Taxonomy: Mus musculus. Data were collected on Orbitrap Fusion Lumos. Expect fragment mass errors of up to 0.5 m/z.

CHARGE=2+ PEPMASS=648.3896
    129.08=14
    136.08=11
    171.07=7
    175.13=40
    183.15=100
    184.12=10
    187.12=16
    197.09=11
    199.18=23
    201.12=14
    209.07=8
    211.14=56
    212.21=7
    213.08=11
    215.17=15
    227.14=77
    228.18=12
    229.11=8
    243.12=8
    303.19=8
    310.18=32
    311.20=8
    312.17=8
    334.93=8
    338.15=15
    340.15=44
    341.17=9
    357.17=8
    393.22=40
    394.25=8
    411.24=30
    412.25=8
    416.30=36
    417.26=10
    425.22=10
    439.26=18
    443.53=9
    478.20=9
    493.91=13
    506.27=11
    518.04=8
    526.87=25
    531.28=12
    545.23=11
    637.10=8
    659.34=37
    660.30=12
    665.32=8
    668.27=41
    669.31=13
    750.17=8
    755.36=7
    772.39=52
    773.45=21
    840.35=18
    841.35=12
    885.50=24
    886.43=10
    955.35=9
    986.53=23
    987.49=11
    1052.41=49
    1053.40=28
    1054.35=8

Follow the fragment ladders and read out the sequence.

The precursor has m/z 648.3896 and charge 2+, which gives a neutral mass of 1294.765 Da.

We read the y series from the C-terminus, starting from water plus a proton (19.018):
y1 175.13: +156.11 = R
y2 303.19: +128.06 = K/Q
y3 416.30: +113.11 = L/I
y4 545.23: +128.93 = E
y5 659.34: +114.11 = N
y6 772.39: +113.05 = L/I
y7 885.50: +113.11 = L/I
y8 986.53: +101.03 = T
What is left from the last y ion to MH+: 309.24 = residues left unassigned

b ions in order from the N-terminus, measured from a proton (1.007):
b2 211.14: +210.13 = a gap, perhaps L/I + P
b3 310.18: +99.04 = V
b4 411.24: +101.06 = T

Reading, N- to C-terminus: [gap 210.13]VTLLNEL(K/Q)R (unresolved stretches are given as masses). L stands for leucine or isoleucine, which have the same mass.

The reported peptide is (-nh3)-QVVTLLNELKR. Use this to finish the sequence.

210.13: (-nh3)-QV, 210.100 by calculation
Its calculated mass is 1294.761 Da, and the precursor gives 1294.765.

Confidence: confident, 99%
Matched peaks:
- 175.13: y1
- 303.19: y2
- 416.30: y3
- 545.23: y4
- 659.34: y5
- 772.39: y6
- 885.50: y7
- 443.53: y7 2+
- 986.53: y8
- 493.91: y8 2+
- 211.14: b2
- 310.18: b3
- 411.24: b4
- 755.36: y6-NH3
- 393.22: b4-H2O
- 506.27: b5-H2O
- 183.15: a2
- 412.25: b4 13C
- 417.26: y3 13C
- 660.30: y5 13C
- 773.45: y6 13C
- 886.43: y7 13C
- 987.49: y8 13C